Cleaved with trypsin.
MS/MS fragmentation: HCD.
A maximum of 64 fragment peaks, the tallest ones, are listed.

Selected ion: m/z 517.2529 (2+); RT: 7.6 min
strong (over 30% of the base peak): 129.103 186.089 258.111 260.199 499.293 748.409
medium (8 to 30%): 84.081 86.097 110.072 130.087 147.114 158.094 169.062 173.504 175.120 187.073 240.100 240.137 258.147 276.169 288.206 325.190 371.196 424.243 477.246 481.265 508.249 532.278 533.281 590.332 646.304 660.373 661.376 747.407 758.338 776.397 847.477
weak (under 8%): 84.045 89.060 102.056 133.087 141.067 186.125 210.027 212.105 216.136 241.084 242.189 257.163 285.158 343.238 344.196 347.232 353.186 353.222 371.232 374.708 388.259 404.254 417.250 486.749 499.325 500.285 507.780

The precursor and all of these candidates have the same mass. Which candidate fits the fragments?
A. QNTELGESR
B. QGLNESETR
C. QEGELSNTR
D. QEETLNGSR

Candidate C.

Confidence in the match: near certain
Interpreted peaks: y1 (175.120) | y2 (276.169) | y4 (477.246) | y5 (590.332) | y7 (776.397) | b2 (258.111) | b7 (758.338) | y1-NH3 (158.094) | b2-H2O (240.100) | b2-NH3 (241.084) | precursor-H2O^2 (508.249) | imm(E-H2O) (84.045) | imm(L/I) (86.097) | imm(E) (102.056)